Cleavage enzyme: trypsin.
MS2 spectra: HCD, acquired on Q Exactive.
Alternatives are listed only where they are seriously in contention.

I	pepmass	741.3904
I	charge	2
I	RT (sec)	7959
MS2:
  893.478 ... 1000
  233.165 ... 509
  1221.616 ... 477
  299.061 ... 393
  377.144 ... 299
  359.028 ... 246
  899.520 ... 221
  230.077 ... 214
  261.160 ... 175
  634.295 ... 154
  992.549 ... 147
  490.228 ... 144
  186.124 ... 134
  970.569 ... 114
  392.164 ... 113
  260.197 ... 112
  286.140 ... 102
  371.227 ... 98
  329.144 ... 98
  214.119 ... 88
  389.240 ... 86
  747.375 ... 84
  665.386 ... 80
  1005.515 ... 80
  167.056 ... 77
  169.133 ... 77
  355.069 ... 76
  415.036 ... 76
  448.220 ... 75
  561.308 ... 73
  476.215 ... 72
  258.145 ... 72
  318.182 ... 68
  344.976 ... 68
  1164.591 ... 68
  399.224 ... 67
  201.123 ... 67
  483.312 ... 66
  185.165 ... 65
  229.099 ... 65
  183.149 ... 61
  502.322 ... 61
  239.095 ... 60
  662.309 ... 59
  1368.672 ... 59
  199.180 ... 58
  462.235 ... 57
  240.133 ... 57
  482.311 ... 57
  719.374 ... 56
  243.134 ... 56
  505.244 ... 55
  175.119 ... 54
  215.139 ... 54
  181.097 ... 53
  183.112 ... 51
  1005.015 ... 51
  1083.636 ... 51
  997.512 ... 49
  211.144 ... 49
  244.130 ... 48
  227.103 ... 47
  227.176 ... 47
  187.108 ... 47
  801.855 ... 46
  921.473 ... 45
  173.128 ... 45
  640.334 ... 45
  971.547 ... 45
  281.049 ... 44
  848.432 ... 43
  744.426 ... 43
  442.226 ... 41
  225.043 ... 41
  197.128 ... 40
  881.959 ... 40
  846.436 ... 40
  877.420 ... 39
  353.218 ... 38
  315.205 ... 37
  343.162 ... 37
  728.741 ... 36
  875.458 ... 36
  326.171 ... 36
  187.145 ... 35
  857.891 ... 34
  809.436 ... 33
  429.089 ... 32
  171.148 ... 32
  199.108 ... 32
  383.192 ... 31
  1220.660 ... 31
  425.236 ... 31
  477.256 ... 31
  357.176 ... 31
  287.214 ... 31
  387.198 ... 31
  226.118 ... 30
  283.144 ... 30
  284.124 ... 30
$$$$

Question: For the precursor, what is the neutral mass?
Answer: Mass (neutral) 1480.766 Da, computed as (m/z − 1.00728) × 2.

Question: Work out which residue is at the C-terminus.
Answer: Lysine, i.e. K.

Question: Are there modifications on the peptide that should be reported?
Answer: Yes, the peptide is modified: carbamidomethylation on D4.

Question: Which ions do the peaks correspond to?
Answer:
| m/z | ion |
|---|---|
| 260.197 | y2 +LK |
| 389.240 | y3 +E |
| 502.322 | y4 +I |
| 665.386 | y5 +Y |
| 893.478 | y7 +PM |
| 992.549 | y8 +V |
| 1164.591 | y9 +D(cam) |
| 1221.616 | y10 +G |
| 1368.672 | y11 +F |
| 261.160 | b2 +LF |
| 318.182 | b3 +G |
| 490.228 | b4 +D(cam) |
| 371.227 | y3-H2O |
| 875.458 | y7-H2O |
| 233.165 | a2 |
| 462.235 | a4 |
| 329.144 | internal GD(cam)V |
| 377.144 | internal FGD(cam) |
| 392.164 | internal PMY |
| 476.215 | internal FGD(cam)V |
| 505.244 | internal PMYI |
| 747.375 | internal PMYIEL |

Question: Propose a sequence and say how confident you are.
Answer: LFGD(cam)VPMYIELK
Match probability: 0.90

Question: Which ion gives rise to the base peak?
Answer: The ion at m/z 893.478 is y7, corresponding to the last 7 residues (PMYIELK), charge 1+.

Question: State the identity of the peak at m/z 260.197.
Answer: The peak at m/z 260.197 comes from y2, that is, the last 2 residues (LK), charge 1+.

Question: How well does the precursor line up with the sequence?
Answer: Since the calculated m/z is 741.3891, the error works out to +1.8 ppm.

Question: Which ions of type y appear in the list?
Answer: y2, y3, y4, y5, y7, y8, y9, y10 and y11.